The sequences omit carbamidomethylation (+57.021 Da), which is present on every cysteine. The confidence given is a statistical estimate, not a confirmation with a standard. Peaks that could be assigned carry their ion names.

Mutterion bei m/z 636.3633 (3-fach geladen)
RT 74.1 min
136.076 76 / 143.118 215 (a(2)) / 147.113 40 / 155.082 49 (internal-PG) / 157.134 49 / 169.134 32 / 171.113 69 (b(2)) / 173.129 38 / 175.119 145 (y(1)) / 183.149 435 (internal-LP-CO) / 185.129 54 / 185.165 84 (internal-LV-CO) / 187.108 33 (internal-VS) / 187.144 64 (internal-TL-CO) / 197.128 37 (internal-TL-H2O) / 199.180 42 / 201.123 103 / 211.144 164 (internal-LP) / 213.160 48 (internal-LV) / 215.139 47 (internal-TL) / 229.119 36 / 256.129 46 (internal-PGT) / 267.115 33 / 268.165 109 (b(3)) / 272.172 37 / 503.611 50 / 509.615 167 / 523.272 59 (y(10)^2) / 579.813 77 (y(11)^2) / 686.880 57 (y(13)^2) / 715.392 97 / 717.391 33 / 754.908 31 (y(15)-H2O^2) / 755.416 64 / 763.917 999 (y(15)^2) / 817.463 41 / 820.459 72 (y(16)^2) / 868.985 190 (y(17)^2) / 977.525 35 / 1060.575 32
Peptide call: GLPLPGTLLVSGSEAPSRR
Certainty: 90%
Formula: C83H143N25O26
Theoretical neutral mass: 1906.0636 Da
Precursor mass error: +2.3 ppm
Intensity explained: 74%
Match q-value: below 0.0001
From protein: Thioesterase (MXAN_4290, Q1D4F8)
Measured neutral mass: 1906.068 Da

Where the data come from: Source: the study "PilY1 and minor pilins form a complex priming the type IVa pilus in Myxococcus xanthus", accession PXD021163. Sampled organism(s): Myxococcus xanthus DK 1622. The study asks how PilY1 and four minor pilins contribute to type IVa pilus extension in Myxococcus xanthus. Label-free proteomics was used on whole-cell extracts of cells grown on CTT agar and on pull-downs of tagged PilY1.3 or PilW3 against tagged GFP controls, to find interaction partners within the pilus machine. The sample: strain: DK1622 derivative. Digestion was done with trypsin. The peptides were measured on Q Exactive.